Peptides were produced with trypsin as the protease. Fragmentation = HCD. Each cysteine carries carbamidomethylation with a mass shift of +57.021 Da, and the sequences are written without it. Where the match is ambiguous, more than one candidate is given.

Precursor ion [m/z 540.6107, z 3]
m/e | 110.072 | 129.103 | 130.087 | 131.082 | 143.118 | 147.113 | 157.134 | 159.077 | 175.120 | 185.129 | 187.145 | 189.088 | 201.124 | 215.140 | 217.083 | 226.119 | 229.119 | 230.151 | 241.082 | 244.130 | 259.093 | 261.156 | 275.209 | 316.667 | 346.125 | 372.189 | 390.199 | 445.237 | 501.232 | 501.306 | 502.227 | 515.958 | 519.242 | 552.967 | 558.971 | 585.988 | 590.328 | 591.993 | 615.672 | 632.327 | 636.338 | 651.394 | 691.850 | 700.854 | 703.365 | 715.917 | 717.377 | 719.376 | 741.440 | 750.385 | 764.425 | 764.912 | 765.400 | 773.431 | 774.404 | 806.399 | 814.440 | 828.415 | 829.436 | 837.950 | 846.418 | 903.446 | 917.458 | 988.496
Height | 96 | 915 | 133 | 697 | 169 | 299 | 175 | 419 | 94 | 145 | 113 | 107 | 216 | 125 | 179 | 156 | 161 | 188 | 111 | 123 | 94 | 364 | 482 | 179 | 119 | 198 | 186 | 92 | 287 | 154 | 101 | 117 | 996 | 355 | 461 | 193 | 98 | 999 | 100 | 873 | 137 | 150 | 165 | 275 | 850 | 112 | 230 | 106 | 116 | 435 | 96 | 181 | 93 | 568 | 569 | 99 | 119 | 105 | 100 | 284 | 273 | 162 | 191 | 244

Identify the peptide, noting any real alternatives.
TKTGISEEAAIEENK
Conf.: confident

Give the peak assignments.
| m/z | ion |
|---|---|
| 519.24 | y4 |
| 129.10 | y1-H2O |
| 632.33 | y5 |
| 703.37 | y6 |
| 131.08 | y2 2+ |
| 774.40 | y7 |
| 159.08 | int(TG) |
| 261.16 | y2 |
| 147.11 | y1 |
| 501.23 | y4-H2O |
| 846.42 | b8 |
| 988.50 | b10 |
| 717.38 | b7 |
| 201.12 | int(IS) |
| 372.19 | y3-H2O |
| 917.46 | b9 |
| 230.15 | b2 |
| 390.20 | y3 |
| 316.67 | y5 2+ |
| 217.08 | int(SE) |
| 157.13 | int(AI-CO) |
| 903.45 | y8 |
| 501.31 | b5 |
| 185.13 | int(AI) |
| 130.09 | y1-NH3 |
| 244.13 | y2-NH3 |
| 346.13 | int(SEE) |
| 241.08 | int(EE-H2O) |
| 189.09 | int(SE-CO) |
| 828.42 | b8-H2O |
| 259.09 | int(EE) |

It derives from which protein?
Telomere-associated protein RIF1 (RIF1, Q5UIP0), residues 1933 to 1947.

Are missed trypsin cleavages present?
1, after K2.

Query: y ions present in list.
y1, y2, y3, y4, y5, y6, y7 and y8.